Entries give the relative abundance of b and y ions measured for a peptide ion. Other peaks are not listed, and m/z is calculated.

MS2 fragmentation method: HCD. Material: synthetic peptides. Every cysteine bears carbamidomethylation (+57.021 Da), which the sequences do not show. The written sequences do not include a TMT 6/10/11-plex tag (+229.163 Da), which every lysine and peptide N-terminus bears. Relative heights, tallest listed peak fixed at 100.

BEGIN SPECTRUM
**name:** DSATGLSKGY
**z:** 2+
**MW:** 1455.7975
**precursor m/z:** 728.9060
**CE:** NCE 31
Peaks
[345.197] 93 b1
[432.229] 45 b2
[503.266] 57 b3
[596.361] 50 y3
[604.314] 52 b4
[609.858] 100 b8^2+
[638.369] 67 b9^2+
[661.335] 52 b5
[683.393] 86 y4
[774.419] 73 b6
[796.477] 20 y5
[853.498] 74 y6
[861.452] 35 b7
[954.546] 71 y7
[1025.583] 36 y8
[1112.615] 86 y9
END SPECTRUM

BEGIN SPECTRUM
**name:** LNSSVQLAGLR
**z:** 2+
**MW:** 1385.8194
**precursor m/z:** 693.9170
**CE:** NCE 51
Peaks
[175.119] 100 y1
[288.203] 6 y2
[343.254] 38 b1
[345.224] 7 y3
[416.262] 11 y4
[457.297] 38 b2
[529.346] 7 y5
[544.329] 47 b3
[631.361] 92 b4
[657.404] 4 y6
[730.430] 39 b5
[756.473] 3 y7
[843.505] 2 y8
[858.488] 26 b6
[930.537] 4 y9
[971.572] 2 b7
[1044.580] 4 y10
END SPECTRUM

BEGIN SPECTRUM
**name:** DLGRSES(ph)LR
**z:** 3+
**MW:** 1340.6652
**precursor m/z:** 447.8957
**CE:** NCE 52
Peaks
[175.119] 70 y1
[288.203] 13 y2
[336.206] 13 b4^2+
[345.197] 100 b1
[379.722] 3 b5^2+
[444.243] 5 b6^2+
[458.281] 19 b2
[515.303] 23 b3
END SPECTRUM

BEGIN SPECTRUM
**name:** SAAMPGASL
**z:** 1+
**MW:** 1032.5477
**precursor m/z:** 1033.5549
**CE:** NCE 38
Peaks
[219.134] 2 y2
[317.202] 15 b1
[388.239] 45 b2
[444.245] 9 y5
[459.276] 100 b3
[575.286] 1 y6
[590.317] 28 b4
[744.391] 4 b6
[815.428] 2 b7
END SPECTRUM

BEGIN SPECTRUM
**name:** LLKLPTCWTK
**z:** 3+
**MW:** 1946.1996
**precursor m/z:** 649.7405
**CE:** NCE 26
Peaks
[343.254] 17 b1
[376.276] 21 y1
[407.302] 20 b3^2+
[456.338] 10 b2
[463.844] 100 b4^2+
[477.323] 16 y2
[511.271] 8 y6^2+
[562.894] 32 b6^2+
[642.909] 25 b7^2+
[663.403] 13 y3
[735.949] 17 b8^2+
[746.442] 16 y8^2+
[786.473] 15 b9^2+
[802.984] 23 y9^2+
[823.433] 15 y4
[1021.534] 38 y6
END SPECTRUM

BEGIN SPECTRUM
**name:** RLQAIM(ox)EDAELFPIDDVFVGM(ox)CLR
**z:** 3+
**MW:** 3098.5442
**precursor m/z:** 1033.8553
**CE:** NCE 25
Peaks
[601.824] 14 b8^2+
[652.291] 14 y5
[701.864] 27 b10^2+
[719.347] 32 y12^2+
[751.359] 5 y6
[758.406] 59 b11^2+
[792.881] 14 y13^2+
[831.940] 100 b12^2+
[898.427] 14 y7
[937.008] 9 b14^2+
[994.522] 9 b15^2+
[997.496] 5 y8
[1052.035] 9 b16^2+
[1101.569] 9 b17^2+
[1112.523] 9 y9
[1175.104] 5 b18^2+
[1224.638] 5 b19^2+
[1227.550] 9 y10
[1437.687] 50 y12
[1515.804] 5 b11
[1584.755] 9 y13
[1662.872] 9 b12
END SPECTRUM

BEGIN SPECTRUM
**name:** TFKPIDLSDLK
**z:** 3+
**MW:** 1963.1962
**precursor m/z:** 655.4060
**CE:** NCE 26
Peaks
[331.218] 2 b1
[376.276] 5 y1
[418.276] 15 b3^2+
[478.286] 2 b2
[489.360] 20 y2
[523.344] 12 b5^2+
[565.337] 2 y8^2+
[580.858] 100 b6^2+
[604.387] 5 y3
[637.400] 12 b7^2+
[680.916] 7 b8^2+
[691.419] 8 y4
[738.429] 42 b9^2+
[743.966] 3 y9^2+
[794.971] 6 b10^2+
[804.503] 37 y5
[817.500] 4 y10^2+
[835.544] 2 b3
[919.530] 5 y6
[1129.667] 7 y8
END SPECTRUM

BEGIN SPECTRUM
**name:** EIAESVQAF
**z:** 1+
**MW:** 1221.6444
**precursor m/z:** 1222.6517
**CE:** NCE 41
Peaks
[166.086] 3 y1
[359.213] 100 b1
[472.297] 50 b2
[543.334] 42 b3
[672.377] 52 b4
[759.409] 27 b5
[858.477] 3 b6
[986.536] 2 b7
END SPECTRUM

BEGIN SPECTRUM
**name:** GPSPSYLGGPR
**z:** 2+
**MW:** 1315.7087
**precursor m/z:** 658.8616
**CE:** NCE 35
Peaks
[175.119] 24 y1
[272.172] 15 y2
[287.192] 100 b1
[329.193] 11 y3
[384.244] 6 b2
[386.215] 20 y4
[423.727] 7 y8^2+
[467.243] 2 y9^2+
[471.276] 46 b3
[499.299] 9 y5
[515.769] 1 y10^2+
[655.361] 36 b5
[662.362] 8 y6
[749.394] 5 y7
[818.425] 42 b6
[846.447] 29 y8
[931.509] 21 b7
[933.479] 7 y9
[988.530] 20 b8
[1030.532] 37 y10
[1045.552] 21 b9
END SPECTRUM

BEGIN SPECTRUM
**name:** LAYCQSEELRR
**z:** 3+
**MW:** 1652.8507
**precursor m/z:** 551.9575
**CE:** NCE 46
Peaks
[175.119] 64 y1
[222.656] 9 y3^2+
[287.177] 4 y4^2+
[331.220] 1 y2
[343.254] 47 b1
[351.698] 1 y5^2+
[414.291] 100 b2
[444.304] 3 y3
[539.259] 1 y8^2+
[573.347] 2 y4
[577.355] 46 b3
[620.791] 2 y9^2+
[656.309] 2 y10^2+
[702.389] 1 y5
[737.385] 8 b4
[789.421] 3 y6
[865.444] 3 b5
[952.476] 2 b6
END SPECTRUM

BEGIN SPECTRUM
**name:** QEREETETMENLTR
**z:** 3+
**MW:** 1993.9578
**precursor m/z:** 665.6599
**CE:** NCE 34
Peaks
[175.119] 81 y1
[276.167] 11 y2
[322.190] 27 b3^2+
[358.229] 13 b1
[382.192] 3 y6^2+
[386.711] 14 b4^2+
[389.251] 8 y3
[451.232] 56 b5^2+
[487.271] 23 b2
[501.756] 9 b6^2+
[503.294] 49 y4
[566.278] 54 b7^2+
[616.801] 41 b8^2+
[632.336] 36 y5
[643.372] 32 b3
[682.322] 39 b9^2+
[746.843] 82 b10^2+
[754.854] 24 y12^2+
[763.377] 31 y6
[803.864] 100 b11^2+
[819.375] 6 y13^2+
[860.406] 25 b12^2+
[864.424] 45 y7
[910.930] 23 b13^2+
[993.467] 18 y8
[1094.515] 18 y9
[1223.557] 6 y10
[1352.600] 4 y11
END SPECTRUM

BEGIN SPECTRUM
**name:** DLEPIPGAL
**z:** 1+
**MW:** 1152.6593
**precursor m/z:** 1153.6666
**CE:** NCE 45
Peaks
[132.102] 2 y1
[203.139] 2 y2
[260.160] 1 y3
[345.197] 100 b1
[357.213] 5 y4
[458.281] 24 b2
[587.324] 22 b3
[684.377] 9 b4
END SPECTRUM

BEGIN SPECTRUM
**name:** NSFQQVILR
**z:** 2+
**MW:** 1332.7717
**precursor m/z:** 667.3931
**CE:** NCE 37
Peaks
[175.119] 97 y1
[288.203] 14 y2
[344.213] 28 b1
[401.287] 9 y3
[431.245] 32 b2
[500.355] 10 y4
[578.314] 49 b3
[628.414] 11 y5
[706.372] 56 b4
[756.473] 13 y6
[834.431] 100 b5
[903.541] 20 y7
[933.499] 58 b6
[990.573] 41 y8
[1046.583] 32 b7
[1159.667] 28 b8
END SPECTRUM

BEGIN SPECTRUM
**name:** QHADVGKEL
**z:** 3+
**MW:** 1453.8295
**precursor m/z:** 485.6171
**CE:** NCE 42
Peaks
[132.102] 3 y1
[248.147] 73 b2^2+
[283.666] 17 b3^2+
[341.180] 100 b4^2+
[358.229] 69 b1
[390.714] 1 b5^2+
[419.224] 4 b6^2+
[495.288] 45 b2
[566.325] 5 b3
[597.853] 1 b7^2+
[618.402] 7 y3
[675.424] 36 y4
[681.352] 19 b4
[774.492] 8 y5
[837.442] 1 b6
[889.519] 7 y6
[960.556] 1 y7
END SPECTRUM